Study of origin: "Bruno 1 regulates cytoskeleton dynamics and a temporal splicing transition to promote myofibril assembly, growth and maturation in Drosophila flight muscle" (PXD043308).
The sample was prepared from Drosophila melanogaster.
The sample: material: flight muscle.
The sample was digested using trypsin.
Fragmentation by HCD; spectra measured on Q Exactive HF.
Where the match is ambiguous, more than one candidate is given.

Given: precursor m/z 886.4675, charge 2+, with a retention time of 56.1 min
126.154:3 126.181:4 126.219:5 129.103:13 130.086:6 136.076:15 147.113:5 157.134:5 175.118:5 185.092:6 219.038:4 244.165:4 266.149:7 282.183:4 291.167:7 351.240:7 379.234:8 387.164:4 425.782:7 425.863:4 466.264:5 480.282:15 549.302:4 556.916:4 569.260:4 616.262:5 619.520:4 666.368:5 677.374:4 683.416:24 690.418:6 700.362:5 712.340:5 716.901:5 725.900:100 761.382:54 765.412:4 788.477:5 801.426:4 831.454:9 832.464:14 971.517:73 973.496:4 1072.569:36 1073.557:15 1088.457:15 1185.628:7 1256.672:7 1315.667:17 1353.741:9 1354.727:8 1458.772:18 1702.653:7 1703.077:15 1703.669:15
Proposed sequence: SFSPPALTPIPSSQAGSK
Confidence in the match: 99%
Chemical formula: C79H126N20O26
Explained intensity: 55%
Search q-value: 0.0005
Measured neutral mass: 1770.920 Da
Identified fragments:
y1	147.11
y3	291.17
y8	761.38
y10	971.52
y11	1072.57
y14	1353.74
y14^2+	677.37
y15^2+	725.90
b7	700.36
y1-H2O	129.10
y1-NH3	130.09
y15-H2O^2+	716.90
int SP	185.09
int PPA	266.15
int PAL	282.18
int PPAL	379.23
int PPALT	480.28